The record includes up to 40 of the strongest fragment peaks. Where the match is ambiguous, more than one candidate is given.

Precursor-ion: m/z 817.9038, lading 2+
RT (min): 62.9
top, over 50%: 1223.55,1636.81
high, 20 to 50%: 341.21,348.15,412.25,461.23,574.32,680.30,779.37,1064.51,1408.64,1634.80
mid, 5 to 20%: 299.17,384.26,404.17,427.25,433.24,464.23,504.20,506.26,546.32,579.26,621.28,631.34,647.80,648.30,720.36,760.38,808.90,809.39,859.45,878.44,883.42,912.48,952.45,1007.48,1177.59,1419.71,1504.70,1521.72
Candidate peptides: {"IINAPENYVDDMLK": "99%"}
Theoretical neutral mass: 1633.8022 Da
Precursor error: -5.6 ppm
Bonds covered: 8 of 13
Matched peaks: b3+ (341.21) | a4+ (384.26) | b4+ (412.25) | int(PENY) (504.20) | y4+ (506.26) | y5+ (621.28) | y11++ (647.80) | y11++ isotope (648.30) | y6+ (720.36) | precursor-H2O++ (808.90) | precursor-NH3++ (809.39) | y7+ (883.42) | y10+ (1223.55) | y12+ (1408.64) | y13-NH3+ (1504.70) | y13+ (1521.72) | precursor+ (1634.80)

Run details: The proteins had been digested by trypsin.